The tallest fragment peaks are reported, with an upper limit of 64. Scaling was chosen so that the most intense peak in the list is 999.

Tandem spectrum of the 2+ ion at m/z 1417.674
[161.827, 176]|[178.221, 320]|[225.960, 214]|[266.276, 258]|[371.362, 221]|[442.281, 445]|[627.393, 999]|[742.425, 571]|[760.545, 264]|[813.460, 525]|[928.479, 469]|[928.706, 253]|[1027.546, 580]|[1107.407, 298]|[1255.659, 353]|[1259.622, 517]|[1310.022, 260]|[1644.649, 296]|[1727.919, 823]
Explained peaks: 627.393 is y6, 1727.919 is y16, 1027.546 is y10, 742.425 is y7, 813.460 is y8, 1259.622 is y25++, 928.479 is y9, 442.281 is y4, 1255.659 is y12, 1107.407 is b13
Candidates, best first: {"GSGDPSSSSSSGNPLVYLDVDAN(deam)GKPLGR": "high, 90%"}
Modifications: deamidation on N23; Elemental formula: C118H188N34O47; Calculated monoisotopic mass: 2833.3366 Da; Backbone bonds with an ion: 9 of 28; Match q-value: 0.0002; Taxon: Homo sapiens; Measured neutral mass: 2833.333 Da; Order taken from the database: G1-D4, P5-N13, P14-Y17, L18-D19, G24-K25, P26-R29

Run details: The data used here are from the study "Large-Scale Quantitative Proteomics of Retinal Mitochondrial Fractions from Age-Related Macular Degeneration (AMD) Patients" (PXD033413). The sample was taken from Homo sapiens. Conditions of this sample: material: retinal pigment epithelium, organelle-enriched fraction; clinical group: no AMD (Minnesota Grading System stage 1). Proteolytic enzyme: trypsin. Instrument: Orbitrap Fusion Lumos.